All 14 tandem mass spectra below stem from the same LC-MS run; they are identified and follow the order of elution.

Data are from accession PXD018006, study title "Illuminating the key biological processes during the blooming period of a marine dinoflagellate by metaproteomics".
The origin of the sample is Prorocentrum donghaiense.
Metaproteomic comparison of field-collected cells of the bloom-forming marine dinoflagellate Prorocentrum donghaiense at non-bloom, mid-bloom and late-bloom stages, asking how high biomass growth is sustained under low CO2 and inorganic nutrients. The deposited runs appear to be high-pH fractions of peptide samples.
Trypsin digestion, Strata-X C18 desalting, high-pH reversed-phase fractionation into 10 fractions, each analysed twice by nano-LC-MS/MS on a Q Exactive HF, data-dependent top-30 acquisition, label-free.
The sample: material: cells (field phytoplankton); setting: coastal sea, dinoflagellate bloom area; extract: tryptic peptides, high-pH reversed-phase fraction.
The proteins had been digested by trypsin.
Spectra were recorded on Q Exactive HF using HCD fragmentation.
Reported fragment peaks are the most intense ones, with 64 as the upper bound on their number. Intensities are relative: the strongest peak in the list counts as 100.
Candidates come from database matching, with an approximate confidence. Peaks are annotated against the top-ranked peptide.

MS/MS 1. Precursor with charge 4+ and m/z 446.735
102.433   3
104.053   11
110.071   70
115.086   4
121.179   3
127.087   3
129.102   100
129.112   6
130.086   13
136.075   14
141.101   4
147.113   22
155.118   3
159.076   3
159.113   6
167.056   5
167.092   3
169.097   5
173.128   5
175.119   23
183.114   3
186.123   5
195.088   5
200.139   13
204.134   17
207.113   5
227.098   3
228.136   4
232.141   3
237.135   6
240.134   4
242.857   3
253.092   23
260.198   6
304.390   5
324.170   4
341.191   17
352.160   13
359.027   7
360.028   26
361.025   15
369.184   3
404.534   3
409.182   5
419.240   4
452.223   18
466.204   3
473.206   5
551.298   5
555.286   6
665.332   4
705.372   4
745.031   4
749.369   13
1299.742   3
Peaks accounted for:
  147.113 y1 +K
  204.134 y2 +G
  341.191 y3 +H
  555.286 y5 +VD
  749.369 y7 +GH
  200.139 b2 +AK
  452.223 b4 +DH
  551.298 b5 +V
  665.332 b6 +N
  129.102 y1-H2O
  130.086 y1-NH3
  186.123 y2-H2O
  324.170 y3-NH3
  183.114 b2-NH3
  352.160 internal DHV
  409.182 internal GHVD
  466.204 internal DHVN
  110.071 imm(H)
Peptide call: AKDHVNLGTVGHVDHGK (99%)
Share of listed intensity explained: 58%
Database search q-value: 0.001
Order not fixed by the main ion series: A1-K2, D3-H4, L7-V10, G11-H12, V13-D14

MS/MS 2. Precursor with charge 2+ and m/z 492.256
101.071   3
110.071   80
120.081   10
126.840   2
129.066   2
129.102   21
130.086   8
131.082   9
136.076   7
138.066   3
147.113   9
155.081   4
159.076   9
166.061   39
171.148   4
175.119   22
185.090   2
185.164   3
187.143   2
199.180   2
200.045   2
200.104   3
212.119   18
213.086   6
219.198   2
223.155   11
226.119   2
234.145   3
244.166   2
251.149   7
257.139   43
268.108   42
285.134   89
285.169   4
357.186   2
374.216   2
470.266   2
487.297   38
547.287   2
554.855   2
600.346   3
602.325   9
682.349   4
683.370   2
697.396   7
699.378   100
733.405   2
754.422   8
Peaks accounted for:
  175.119 y1 +R
  374.216 y3 +AQ
  487.297 y4 +I
  602.325 y5 +D
  699.378 y6 +P
  285.134 b2 +FH
  285.169 y2-H2O
  357.186 y3-NH3
  682.349 y6-NH3
  257.139 a2
  200.104 internal AQ
  213.086 internal PD
  101.071 imm(Q)
  110.071 imm(H)
  120.081 imm(F)
Peptide call: FHPDIAQR (99%)
Share of listed intensity explained: 63%
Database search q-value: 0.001
Order not fixed by the main ion series: F1-H2, A6-Q7

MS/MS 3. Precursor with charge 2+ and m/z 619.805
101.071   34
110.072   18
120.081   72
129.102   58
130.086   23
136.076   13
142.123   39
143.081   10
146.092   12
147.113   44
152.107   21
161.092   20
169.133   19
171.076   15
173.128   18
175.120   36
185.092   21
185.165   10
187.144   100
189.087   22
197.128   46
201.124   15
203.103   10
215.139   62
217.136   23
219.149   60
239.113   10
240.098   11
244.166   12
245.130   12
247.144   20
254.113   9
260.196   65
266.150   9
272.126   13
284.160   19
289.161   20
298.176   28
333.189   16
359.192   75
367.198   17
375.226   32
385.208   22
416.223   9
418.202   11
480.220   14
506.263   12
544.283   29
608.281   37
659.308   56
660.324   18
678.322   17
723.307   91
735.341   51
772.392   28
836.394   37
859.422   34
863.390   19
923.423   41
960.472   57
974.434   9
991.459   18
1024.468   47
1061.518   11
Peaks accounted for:
  175.120 y1 +R
  333.189 y3 +SA
  480.220 y4 +M[+15.9949]
  608.281 y5 +Q
  723.307 y6 +D
  836.394 y7 +I
  923.423 y8 +S
  1024.468 y9 +T
  215.139 b2 +LT
  416.223 y4-CH4SO
  544.283 y5-CH4SO
  659.308 y6-CH4SO
  772.392 y7-CH4SO
  859.422 y8-CH4SO
  960.472 y9-CH4SO
  1061.518 y10-CH4SO
  197.128 b2-H2O
  298.176 b3-H2O
  385.208 b4-H2O
  187.144 a2
  101.071 imm(Q)
Peptide call: LTTSIDQM[+15.9949]SAR (99%)
Share of listed intensity explained: 45%
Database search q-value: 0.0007
Order not fixed by the main ion series: L1-T2, S9-A10

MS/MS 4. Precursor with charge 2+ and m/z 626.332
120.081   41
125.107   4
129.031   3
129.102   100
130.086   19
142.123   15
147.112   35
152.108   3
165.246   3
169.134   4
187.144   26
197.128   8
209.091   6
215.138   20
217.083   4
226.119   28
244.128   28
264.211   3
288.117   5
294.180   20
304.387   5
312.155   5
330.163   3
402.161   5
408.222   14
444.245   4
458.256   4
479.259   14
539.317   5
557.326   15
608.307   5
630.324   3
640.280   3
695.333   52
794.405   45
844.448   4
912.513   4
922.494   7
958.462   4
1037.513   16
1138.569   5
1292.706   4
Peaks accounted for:
  147.112 y1 +K
  294.180 y2 +F
  408.222 y3 +N
  479.259 y4 +A
  608.307 y5 +E
  695.333 y6 +S
  794.405 y7 +V
  922.494 y8 +K
  1037.513 y9 +D
  1138.569 y10 +T
  215.138 b2 +LT
  330.163 b3 +D
  458.256 b4 +K
  557.326 b5 +V
  844.448 b8 +SEA
  129.102 y1-H2O
  130.086 y1-NH3
  197.128 b2-H2O
  312.155 b3-H2O
  539.317 b5-H2O
  187.144 a2
  217.083 internal TD
  244.128 internal DK
  288.117 internal SEA
  402.161 internal SEAN
  444.245 internal TDKV
  120.081 imm(F)
Peptide call: LTDKVSEANFK (99%)
Share of listed intensity explained: 85%
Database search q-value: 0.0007
Order not fixed by the main ion series: none

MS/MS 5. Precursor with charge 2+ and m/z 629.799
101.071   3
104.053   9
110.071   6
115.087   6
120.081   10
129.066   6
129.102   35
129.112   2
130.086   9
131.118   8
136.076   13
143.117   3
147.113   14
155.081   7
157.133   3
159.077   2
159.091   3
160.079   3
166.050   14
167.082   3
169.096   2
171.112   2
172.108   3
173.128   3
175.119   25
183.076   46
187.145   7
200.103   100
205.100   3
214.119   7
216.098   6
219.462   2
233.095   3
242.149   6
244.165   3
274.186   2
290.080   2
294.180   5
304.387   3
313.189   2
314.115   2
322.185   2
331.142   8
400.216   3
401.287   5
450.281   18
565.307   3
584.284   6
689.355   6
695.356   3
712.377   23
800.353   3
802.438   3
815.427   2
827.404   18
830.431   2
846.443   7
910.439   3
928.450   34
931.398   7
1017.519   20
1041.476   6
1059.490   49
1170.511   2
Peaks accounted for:
  147.113 y1 +K
  294.180 y2 +F
  450.281 y3 +R
  565.307 y4 +D
  712.377 y5 +F
  827.404 y6 +D
  928.450 y7 +T
  1059.490 y8 +M
  200.103 b2 +AQ
  331.142 b3 +M
  129.102 y1-H2O
  130.086 y1-NH3
  695.356 y5-NH3
  910.439 y7-H2O
  1041.476 y8-H2O
  183.076 b2-NH3
  314.115 b3-NH3
  172.108 a2
  205.100 internal MT-CO
  233.095 internal MT
  101.071 imm(Q)
  104.053 imm(M)
  120.081 imm(F)
  129.112 imm(R)
Peptide call: AQMTDFDRFK (99%)
Share of listed intensity explained: 65%
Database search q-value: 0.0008
Order not fixed by the main ion series: A1-Q2

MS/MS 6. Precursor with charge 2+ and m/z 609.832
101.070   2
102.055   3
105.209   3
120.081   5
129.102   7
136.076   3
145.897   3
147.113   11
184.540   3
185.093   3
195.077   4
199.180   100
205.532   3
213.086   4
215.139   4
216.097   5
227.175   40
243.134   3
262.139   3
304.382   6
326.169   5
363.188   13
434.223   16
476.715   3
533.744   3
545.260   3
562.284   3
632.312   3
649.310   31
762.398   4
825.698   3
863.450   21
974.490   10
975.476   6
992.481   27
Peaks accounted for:
  147.113 y1 +K
  262.139 y2 +D
  363.188 y3 +T
  434.223 y4 +A
  562.284 y5 +Q
  649.310 y6 +S
  762.398 y7 +L
  863.450 y8 +T
  992.481 y9 +E
  227.175 b2 +LL
  129.102 y1-H2O
  545.260 y5-NH3
  974.490 y9-H2O
  975.476 y9-NH3
  199.180 a2
  215.139 internal TL
  216.097 internal SQ
  243.134 internal LE
  101.070 imm(Q)
  102.055 imm(E)
Peptide call: LLETLSQATDK (99%)
Share of listed intensity explained: 86%
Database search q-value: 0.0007
Order not fixed by the main ion series: none

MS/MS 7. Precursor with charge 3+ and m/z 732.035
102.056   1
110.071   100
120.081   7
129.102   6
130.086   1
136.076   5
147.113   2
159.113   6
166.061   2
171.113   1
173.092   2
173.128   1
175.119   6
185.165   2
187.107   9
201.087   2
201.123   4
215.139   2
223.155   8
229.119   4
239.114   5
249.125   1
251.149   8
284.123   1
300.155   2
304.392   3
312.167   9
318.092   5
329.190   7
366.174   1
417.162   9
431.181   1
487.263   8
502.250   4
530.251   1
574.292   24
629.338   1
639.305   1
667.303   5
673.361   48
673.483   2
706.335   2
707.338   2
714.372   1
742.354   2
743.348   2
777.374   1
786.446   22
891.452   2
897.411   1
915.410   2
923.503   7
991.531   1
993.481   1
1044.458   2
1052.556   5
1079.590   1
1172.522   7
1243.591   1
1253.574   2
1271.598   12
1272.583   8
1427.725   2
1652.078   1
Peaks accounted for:
  175.119 y1 +R
  329.190 y3 +PG
  487.263 y5 +GT
  574.292 y6 +S
  673.361 y7 +V
  786.446 y8 +I
  923.503 y9 +H
  1079.590 y11 +GV
  187.107 b2 +VS
  417.162 b4 +DD
  530.251 b5 +I
  667.303 b6 +H
  915.410 b8 +TF
  1044.458 b9 +E
  1172.522 b11 +AG
  1271.598 b12 +V
  312.167 y3-NH3
  284.123 b3-H2O
  897.411 b8-H2O
  1253.574 b12-H2O
  159.113 a2
  502.250 a5
  639.305 a6
  1243.591 a12
  173.092 internal EA-CO
  201.087 internal EA
  201.123 internal DI-CO
  223.155 internal IH-CO
  229.119 internal DI
  239.114 internal HT
  249.125 internal TF
  251.149 internal IH
  318.092 internal SDD
  366.174 internal DIH
  102.056 imm(E)
  110.071 imm(H)
  120.081 imm(F)
Peptide call: VSDDIHTFEAGVHIVSGTPGR (99%)
Share of listed intensity explained: 84%
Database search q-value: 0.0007
Order not fixed by the main ion series: V1-S2, T7-F8, G17-T18, P19-G20

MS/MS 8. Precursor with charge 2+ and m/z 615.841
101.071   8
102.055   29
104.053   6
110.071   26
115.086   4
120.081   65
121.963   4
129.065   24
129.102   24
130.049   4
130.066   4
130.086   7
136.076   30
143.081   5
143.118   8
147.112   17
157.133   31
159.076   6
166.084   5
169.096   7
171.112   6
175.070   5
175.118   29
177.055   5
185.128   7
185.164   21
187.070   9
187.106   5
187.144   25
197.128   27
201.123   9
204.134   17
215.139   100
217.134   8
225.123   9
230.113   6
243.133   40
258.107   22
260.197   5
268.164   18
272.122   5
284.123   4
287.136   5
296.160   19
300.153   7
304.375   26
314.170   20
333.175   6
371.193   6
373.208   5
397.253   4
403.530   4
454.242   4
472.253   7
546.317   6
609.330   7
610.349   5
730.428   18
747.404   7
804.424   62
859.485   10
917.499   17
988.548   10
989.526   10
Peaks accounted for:
  147.112 y1 +K
  204.134 y2 +G
  333.175 y3 +E
  747.404 y7
  804.424 y8 +G
  917.499 y9 +I
  988.548 y10 +A
  243.133 b2 +EI
  314.170 b3 +A
  129.102 y1-H2O
  130.086 y1-NH3
  187.106 y2-NH3
  225.123 b2-H2O
  296.160 b3-H2O
  102.055 a1
  215.139 a2
  143.118 internal IG-CO
  157.133 internal IA-CO
  159.076 internal EG-CO
  171.112 internal IG
  185.128 internal IA
  187.070 internal EG
  300.153 internal LEG
  120.081 imm(F)
Peptide call: EIAIGGPFLEGK (99%)
Share of listed intensity explained: 55%
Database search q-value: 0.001
Order not fixed by the main ion series: E1-I2, G6-L9

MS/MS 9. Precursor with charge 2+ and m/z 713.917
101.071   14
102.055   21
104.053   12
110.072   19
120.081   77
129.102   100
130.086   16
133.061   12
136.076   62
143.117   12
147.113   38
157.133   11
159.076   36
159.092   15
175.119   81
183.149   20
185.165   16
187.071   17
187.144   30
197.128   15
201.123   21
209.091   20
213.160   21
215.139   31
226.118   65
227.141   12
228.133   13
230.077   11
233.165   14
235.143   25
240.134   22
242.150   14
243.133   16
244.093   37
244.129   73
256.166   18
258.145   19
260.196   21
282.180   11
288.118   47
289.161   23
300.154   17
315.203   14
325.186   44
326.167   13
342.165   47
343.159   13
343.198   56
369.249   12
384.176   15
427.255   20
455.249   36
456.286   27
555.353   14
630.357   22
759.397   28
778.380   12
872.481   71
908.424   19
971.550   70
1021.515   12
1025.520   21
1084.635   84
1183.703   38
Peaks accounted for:
  175.119 y1 +R
  630.357 y5
  759.397 y6 +E
  872.481 y7 +I
  971.550 y8 +V
  1084.635 y9 +L
  1183.703 y10 +V
  244.129 b2 +DK
  343.198 b3 +V
  456.286 b4 +L
  555.353 b5 +V
  226.118 b2-H2O
  325.186 b3-H2O
  326.167 b3-NH3
  315.203 a3
  102.055 imm(E)
Peptide call: DKVLVIENLIDR (99%)
Share of listed intensity explained: 39%
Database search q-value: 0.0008
Order not fixed by the main ion series: D1-K2, N8-D11

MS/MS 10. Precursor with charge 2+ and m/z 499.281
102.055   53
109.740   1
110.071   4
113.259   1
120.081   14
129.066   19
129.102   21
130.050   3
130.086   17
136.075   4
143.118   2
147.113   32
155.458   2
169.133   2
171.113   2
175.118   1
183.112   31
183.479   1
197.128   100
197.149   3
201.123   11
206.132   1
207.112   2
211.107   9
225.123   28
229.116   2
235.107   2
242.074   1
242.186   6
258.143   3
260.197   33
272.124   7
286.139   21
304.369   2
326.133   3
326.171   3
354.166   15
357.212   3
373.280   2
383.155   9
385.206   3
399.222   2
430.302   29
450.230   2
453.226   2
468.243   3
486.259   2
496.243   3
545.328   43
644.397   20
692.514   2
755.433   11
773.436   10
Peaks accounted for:
  147.113 y1 +K
  260.197 y2 +L
  373.280 y3 +L
  430.302 y4 +G
  545.328 y5 +D
  644.397 y6 +V
  773.436 y7 +E
  225.123 b2 +[-17.0265]-QI
  354.166 b3 +E
  129.102 y1-H2O
  130.086 y1-NH3
  242.186 y2-H2O
  755.433 y7-H2O
  207.112 b2-H2O
  197.128 a2
  326.171 a3
  143.118 internal GL-CO
  171.113 internal GL
  201.123 internal EV-CO
  211.107 internal EV-H2O
  229.116 internal EV
  272.124 internal VDG
  286.139 internal DGL
  385.206 internal VDGL
  399.222 internal DGLL
  102.055 imm(E)
Peptide call: [-17.0265]-QIEVDGLLK (99%)
Share of listed intensity explained: 79%
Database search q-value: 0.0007
Order not fixed by the main ion series: Q1-I2

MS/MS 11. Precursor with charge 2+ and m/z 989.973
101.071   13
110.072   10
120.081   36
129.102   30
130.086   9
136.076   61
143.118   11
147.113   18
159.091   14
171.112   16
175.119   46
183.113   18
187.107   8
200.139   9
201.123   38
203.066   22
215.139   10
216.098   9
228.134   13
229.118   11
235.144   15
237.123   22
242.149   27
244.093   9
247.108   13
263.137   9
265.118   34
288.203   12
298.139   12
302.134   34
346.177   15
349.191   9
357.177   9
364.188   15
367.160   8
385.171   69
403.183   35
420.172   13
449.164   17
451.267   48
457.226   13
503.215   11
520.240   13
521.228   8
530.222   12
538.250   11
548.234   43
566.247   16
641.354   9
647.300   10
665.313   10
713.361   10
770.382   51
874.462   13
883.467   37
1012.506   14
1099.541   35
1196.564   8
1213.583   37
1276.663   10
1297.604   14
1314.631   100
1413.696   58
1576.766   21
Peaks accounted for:
  175.119 y1 +R
  288.203 y2 +L
  451.267 y3 +Y
  713.361 y5 +FD
  770.382 y6 +G
  883.467 y7 +L
  1012.506 y8 +E
  1099.541 y9 +S
  1213.583 y10 +N
  1314.631 y11 +T
  1413.696 y12 +V
  1576.766 y13 +Y
  203.066 b2 +SD
  302.134 b3 +V
  403.183 b4 +T
  566.247 b5 +Y
  665.313 b6 +V
  1196.564 y10-NH3
  1297.604 y11-NH3
  385.171 b4-H2O
  548.234 b5-H2O
  647.300 b6-H2O
  538.250 a5
  143.118 internal LG-CO
  171.112 internal LG
  183.113 internal VT-H2O
  201.123 internal VT
  216.098 internal TN
  235.144 internal YV-CO
  237.123 internal TY-CO
  247.108 internal TY-H2O
  263.137 internal YV
  265.118 internal TY
  346.177 internal VTY-H2O
  364.188 internal VTY
  120.081 imm(F)
  136.076 imm(Y)
Peptide call: SDVTYVTNSELGFDYLR (99%)
Share of listed intensity explained: 76%
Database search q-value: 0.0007
Order not fixed by the main ion series: S1-D2, F13-D14

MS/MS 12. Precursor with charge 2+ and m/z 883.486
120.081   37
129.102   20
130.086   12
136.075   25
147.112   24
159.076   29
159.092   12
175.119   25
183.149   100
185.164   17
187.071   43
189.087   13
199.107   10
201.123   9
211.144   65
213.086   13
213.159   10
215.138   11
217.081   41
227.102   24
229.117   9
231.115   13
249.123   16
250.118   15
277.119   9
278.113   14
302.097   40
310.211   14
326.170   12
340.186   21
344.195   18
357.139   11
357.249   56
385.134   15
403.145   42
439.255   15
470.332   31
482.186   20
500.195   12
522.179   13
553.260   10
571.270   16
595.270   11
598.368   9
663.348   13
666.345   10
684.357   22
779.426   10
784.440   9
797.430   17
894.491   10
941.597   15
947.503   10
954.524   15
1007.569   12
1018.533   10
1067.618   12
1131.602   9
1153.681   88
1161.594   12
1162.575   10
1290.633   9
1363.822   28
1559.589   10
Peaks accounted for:
  147.112 y1 +K
  357.249 y3 +PL
  470.332 y4 +L
  941.597 y9
  1153.681 y11 +PD
  1363.822 y13 +PL
  187.071 b2 +DA
  302.097 b3 +D
  403.145 b4 +T
  500.195 b5 +P
  129.102 y1-H2O
  130.086 y1-NH3
  385.134 b4-H2O
  482.186 b5-H2O
  595.270 b6-H2O
  159.076 a2
  326.170 internal LPD
  357.139 internal PDGS
  571.270 internal PDGSTL
Peptide call: DADTPLPDGSTLILPLK (99%)
Share of listed intensity explained: 40%
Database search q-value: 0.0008
Order not fixed by the main ion series: D1-A2, P7-D8, G9-I13, P15-L16

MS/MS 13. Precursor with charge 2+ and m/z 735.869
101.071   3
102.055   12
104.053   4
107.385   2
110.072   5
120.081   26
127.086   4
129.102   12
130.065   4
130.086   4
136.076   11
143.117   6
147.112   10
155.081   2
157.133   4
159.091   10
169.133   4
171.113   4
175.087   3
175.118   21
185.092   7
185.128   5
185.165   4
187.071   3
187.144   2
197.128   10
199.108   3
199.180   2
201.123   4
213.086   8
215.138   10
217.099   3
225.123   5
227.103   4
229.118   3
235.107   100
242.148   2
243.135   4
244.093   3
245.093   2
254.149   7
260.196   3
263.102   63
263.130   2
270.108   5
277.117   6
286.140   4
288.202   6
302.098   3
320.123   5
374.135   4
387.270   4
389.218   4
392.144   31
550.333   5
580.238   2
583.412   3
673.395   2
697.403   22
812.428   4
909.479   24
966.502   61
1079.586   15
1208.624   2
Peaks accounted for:
  175.118 y1 +R
  288.202 y2 +I
  387.270 y3 +V
  550.333 y4 +Y
  697.403 y5 +F
  812.428 y6 +D
  909.479 y7 +P
  966.502 y8 +G
  1079.586 y9 +I
  1208.624 y10 +E
  263.102 b2 +DF
  392.144 b3 +E
  245.093 b2-H2O
  374.135 b3-H2O
  235.107 a2
  127.086 internal GP-CO
  143.117 internal IG-CO
  155.081 internal GP
  171.113 internal IG
  185.092 internal PD-CO
  213.086 internal PD
  215.138 internal EI-CO
  225.123 internal EI-H2O
  243.135 internal EI
  270.108 internal GPD
  277.117 internal FE
  102.055 imm(E)
  120.081 imm(F)
  136.076 imm(Y)
Peptide call: DFEIGPDFYVIR (99%)
Share of listed intensity explained: 77%
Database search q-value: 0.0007
Order not fixed by the main ion series: D1-F2

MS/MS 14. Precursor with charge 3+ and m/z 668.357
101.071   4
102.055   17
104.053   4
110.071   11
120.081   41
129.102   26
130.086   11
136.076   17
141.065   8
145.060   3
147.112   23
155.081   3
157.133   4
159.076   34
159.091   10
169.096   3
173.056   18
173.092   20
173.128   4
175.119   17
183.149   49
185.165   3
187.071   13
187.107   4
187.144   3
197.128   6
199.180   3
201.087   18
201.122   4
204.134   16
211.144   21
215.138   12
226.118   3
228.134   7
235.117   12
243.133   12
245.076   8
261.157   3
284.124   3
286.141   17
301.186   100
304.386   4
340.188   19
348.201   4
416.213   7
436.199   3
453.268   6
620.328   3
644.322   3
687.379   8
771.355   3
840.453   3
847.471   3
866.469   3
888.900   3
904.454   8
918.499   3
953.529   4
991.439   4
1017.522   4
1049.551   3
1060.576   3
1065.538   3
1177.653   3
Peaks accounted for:
  147.112 y1 +K
  204.134 y2 +G
  301.186 y3 +P
  416.213 y4 +D
  644.322 y6 +ID
  1017.522 y9 +IM[+15.9949]I
  187.071 b2 +DA
  284.124 b3 +P
  129.102 y1-H2O
  130.086 y1-NH3
  187.107 y2-NH3
  953.529 y9-CH4SO
  159.076 a2
  340.188 internal PLE
  348.201 internal LPH
  453.268 internal PLEL
  687.379 internal PLELPH
  102.055 imm(E)
  104.053 imm(M)
  110.071 imm(H)
Peptide call: DAPLELPHIIM[+15.9949]IIDDPGK (99%)
Share of listed intensity explained: 45%
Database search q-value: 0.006
Order not fixed by the main ion series: D1-A2, L4-I9, I10-I12, I13-D14